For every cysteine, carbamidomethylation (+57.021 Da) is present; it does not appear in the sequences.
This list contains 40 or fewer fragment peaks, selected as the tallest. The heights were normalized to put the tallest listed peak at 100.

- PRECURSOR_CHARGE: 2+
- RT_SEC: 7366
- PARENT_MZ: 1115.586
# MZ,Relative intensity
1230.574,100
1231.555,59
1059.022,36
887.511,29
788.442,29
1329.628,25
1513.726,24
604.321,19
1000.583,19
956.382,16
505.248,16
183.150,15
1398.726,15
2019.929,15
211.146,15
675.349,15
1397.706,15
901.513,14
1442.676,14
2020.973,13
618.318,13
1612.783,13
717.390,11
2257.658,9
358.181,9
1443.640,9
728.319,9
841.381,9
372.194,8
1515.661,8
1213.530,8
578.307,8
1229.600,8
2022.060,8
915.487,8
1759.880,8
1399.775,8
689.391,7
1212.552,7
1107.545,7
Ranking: {"IPPYFVALVPQEEELDDQK": "90%"}
PTMs: none; Theoretical neutral mass: 2229.1205 Da; Explained intensity: 40%; Cleavages seen: 8 of 18; Source protein: X-ray repair cross-complementing protein 6 (XRCC6, P12956); Species: Homo sapiens; Peptide ends: one end was not made by the enzyme; Stretches of unproven order: P3-Y4, P10-K19
Assignments: {"a2": 183.15, "b2": 211.15, "y3-H2O": 372.19, "b5": 618.32, "internal PPYFVA": 675.35, "b6": 717.39, "b7": 788.44, "b8": 901.51, "b9": 1000.58, "y18²⁺": 1059.02, "y10-H2O": 1212.55, "y10-NH3": 1213.53, "y11": 1329.63, "y12": 1442.68, "y13": 1513.73, "y14": 1612.78, "y15": 1759.88}

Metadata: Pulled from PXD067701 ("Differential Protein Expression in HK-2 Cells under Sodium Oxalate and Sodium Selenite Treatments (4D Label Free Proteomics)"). Taxon: Homo sapiens. Recorded for this sample: strain: HK-2; material: cells; treatment: sodium oxalate. Digestion was done with trypsin. For these measurements the instrument was Q Exactive and fragmentation was done by HCD.